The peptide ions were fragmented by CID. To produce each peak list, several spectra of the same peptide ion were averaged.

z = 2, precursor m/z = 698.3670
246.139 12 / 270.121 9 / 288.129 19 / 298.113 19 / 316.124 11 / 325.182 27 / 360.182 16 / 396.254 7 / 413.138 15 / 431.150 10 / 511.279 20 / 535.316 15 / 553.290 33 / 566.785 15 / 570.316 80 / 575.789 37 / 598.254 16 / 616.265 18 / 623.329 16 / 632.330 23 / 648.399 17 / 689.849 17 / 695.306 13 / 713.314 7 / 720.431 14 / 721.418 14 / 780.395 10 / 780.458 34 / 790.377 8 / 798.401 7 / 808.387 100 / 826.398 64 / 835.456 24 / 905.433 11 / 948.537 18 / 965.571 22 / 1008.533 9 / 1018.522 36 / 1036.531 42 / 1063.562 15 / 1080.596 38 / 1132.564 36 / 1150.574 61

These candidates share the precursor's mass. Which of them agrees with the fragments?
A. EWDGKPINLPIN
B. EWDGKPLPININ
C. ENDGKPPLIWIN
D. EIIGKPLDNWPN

B fits best. Series b and y, matched ions: 13 for A, 15 for B, 4 for C and 1 for D.

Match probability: 0.99
Identified fragments:
- y2, 246.14
- a2, 288.13
- b2-H2O, 298.11
- b2, 316.12
- internal PIN, 325.18
- y3, 360.18
- internal GKPL, 396.25
- b3-H2O, 413.14
- b3, 431.15
- internal PLPIN, 535.32
- y5-NH3, 553.29
- b10-H2O++, 566.79
- y5, 570.32
- b10++, 575.79
- b5-H2O, 598.25
- b5, 616.27
- b11-H2O++, 623.33
- b11++, 632.33
- internal PLPINI, 648.40
- parent-NH3++, 689.85
- b6-H2O, 695.31
- b6, 713.31
- y7, 780.46
- a7, 798.40
- b7-H2O, 808.39
- b7, 826.40
- b8-H2O, 905.43
- y9-NH3, 948.54
- y9, 965.57
- a9, 1008.53
- b9-H2O, 1018.52
- b9, 1036.53
- y10-NH3, 1063.56
- y10, 1080.60
- b10-H2O, 1132.56
- b10, 1150.57